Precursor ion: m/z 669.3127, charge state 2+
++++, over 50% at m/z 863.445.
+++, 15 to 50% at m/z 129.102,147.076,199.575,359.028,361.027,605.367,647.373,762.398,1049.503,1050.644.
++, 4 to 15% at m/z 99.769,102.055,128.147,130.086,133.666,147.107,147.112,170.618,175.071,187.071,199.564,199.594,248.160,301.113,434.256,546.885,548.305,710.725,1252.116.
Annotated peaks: 147.112 y1 +K, 248.160 y2 +T, 434.256 y4 +SV, 548.305 y5 +N, 647.373 y6 +V, 762.398 y7 +D, 863.445 y8 +T, 1049.503 y10 +GE, 175.071 b2 +SS, 129.102 y1-H2O, 130.086 y1-NH3, 147.076 a2, 187.071 int. GE, 301.113 int. NGE, 102.055 imm E
Rank 1: SSNGETDVNSVTK
Probability: 99%
Other possibilities: n/a
Monoisotopic mass: 1336.6107 Da
Error: +0.1 ppm
Matched intensity: 57%
Stretches of unproven order: G4-E5, S10-V11

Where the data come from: Taxonomy: Schistosoma mansoni. The study maps the proteins of the esophagus and gut of adult Schistosoma mansoni to find vaccine candidates targeted by protective immunity. Dissected esophageal fragments and male heads were compared by shotgun proteomics with the posterior third of the male body, used as a reference proteome for relative quantification. Conditions of this sample: material: esophageal fragment; time: adult, 45 days after mouse infection. Proteolytic enzyme: trypsin.